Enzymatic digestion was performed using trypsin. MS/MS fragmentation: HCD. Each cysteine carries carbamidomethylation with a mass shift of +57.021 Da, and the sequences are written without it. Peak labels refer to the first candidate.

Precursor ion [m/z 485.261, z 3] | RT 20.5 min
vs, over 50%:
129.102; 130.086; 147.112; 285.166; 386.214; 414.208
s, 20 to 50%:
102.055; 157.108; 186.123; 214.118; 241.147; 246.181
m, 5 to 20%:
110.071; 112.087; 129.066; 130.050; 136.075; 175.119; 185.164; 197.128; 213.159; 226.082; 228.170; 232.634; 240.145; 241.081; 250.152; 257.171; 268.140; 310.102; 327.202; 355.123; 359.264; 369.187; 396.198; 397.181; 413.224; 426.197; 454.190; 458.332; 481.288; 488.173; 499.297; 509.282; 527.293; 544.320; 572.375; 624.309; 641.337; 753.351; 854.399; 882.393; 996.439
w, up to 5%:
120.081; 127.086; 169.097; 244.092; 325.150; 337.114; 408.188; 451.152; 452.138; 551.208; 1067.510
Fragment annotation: 102.055: Imm-E, 112.087: Imm-R-NH3, 129.102: y1-H2O, 130.086: y1-NH3, 147.112: y1, 185.164: int. VI-CO, 186.123: int. NV-CO, 213.159: int. VI, 214.118: int. NV, 226.082: int. EN-H2O, 228.170: y2-H2O, 244.092: int. EN, 246.181: y2, 257.171: a2, 268.140: b2-NH3, 285.166: b2, 327.202: int. NVI, 359.264: y3, 386.214: a3, 396.198: b3-H2O, 397.181: b3-NH3, 414.208: b3, 458.332: y4, 499.297: a4, 509.282: b4-H2O, 527.293: b4, 572.375: y5, 624.309: b5, 753.351: b6, 854.399: a7, 882.393: b7, 996.439: b8
Assignment: RQEIN(-17.03)EENVIVK
Posterior probability: 0.60
Also possible: n/a
Precursor neutral mass: 1452.761 Da